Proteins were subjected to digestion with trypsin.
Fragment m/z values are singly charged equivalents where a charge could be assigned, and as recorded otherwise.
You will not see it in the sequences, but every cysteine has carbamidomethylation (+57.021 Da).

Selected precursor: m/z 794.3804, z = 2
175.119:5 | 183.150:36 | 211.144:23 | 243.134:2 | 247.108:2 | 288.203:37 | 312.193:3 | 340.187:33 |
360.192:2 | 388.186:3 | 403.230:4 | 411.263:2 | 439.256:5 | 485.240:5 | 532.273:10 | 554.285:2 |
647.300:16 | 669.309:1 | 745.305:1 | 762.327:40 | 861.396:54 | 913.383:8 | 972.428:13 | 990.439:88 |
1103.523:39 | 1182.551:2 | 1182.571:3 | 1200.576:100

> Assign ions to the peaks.
1200.58 y10, 990.44 y8, 861.40 y7, 762.33 y6, 1103.52 y9, 288.20 y2, 183.15 internal IP-28, 340.19 internal PLE, 211.14 internal IP, 647.30 y5, 972.43 y8-18, 532.27 y4, 485.24 b4, 175.12 y1, 439.26 internal PLEV, 403.23 y3, 388.19 b3, 1182.57 y10-18, 243.13 internal LE, 554.29 internal PLEVD, 247.11 a2, 360.19 a3, 669.31 internal PLEVDD, 745.31 y6-17

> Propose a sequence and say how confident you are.
(-17.03)-QYIPLEVDDEDLR
Estimated confidence: confident, 99%
Other candidates: nothing close